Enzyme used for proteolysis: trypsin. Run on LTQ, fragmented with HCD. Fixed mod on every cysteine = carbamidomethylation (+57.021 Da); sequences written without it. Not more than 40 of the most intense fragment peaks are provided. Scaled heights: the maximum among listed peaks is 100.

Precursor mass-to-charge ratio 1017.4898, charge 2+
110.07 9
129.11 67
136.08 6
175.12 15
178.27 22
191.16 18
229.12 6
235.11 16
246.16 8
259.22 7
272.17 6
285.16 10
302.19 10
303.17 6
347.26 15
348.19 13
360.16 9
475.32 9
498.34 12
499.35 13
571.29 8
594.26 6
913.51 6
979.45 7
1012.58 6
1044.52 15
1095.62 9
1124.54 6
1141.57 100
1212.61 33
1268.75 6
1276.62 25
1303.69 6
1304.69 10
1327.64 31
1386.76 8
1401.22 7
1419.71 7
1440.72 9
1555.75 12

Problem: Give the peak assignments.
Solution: y1 +R = 175.12 | y9 = 1044.52 | y10 +P = 1141.57 | y10++ = 571.29 | y11 +A = 1212.61 | y12 +D = 1327.64 | y13 +I = 1440.72 | y14 +D = 1555.75 | b2 +YA = 235.11 | b3 +L = 348.19 | b5 +MD = 594.26 | y10-NH3 = 1124.54 | internal DI = 229.12 | internal LMD = 360.16 | imm. Y = 136.08

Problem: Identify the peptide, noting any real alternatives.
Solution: YALMDIDAPPAAIQEMER - confident, 99%

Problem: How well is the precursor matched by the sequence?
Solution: Since the calculated m/z is 1017.4872, the error works out to +2.6 ppm.